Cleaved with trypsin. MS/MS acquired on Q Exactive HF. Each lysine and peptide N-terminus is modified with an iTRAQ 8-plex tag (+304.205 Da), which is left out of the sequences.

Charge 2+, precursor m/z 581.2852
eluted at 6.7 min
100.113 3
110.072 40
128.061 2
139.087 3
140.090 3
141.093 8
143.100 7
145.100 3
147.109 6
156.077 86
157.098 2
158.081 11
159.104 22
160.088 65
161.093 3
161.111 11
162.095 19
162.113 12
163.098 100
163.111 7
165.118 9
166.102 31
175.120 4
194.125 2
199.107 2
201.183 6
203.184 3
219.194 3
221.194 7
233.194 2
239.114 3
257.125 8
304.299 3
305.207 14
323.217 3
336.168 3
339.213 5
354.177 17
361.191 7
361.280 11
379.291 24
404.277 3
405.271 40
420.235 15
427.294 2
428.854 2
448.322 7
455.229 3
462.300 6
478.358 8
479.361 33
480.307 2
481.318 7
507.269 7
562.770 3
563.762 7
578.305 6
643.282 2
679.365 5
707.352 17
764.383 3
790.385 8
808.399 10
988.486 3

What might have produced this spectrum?
DSAETPTH
Conf.: 0.99

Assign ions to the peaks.
imm H = 110.072; y1 = 156.077; y2-H2O = 239.114; y2 = 257.125; y3-H2O = 336.168; y3 = 354.177; b1 = 420.235; y4 = 455.229; b2 = 507.269; b3 = 578.305; b4 = 707.352; b5-H2O = 790.385; b5 = 808.399; b7-H2O = 988.486

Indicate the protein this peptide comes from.
Protein preY, mitochondrial (A0A3Q1EJU2), residues 105 to 112.

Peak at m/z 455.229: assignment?
m/z 455.229 is due to y4, that is, the last 4 residues (TPTH), charge 1+.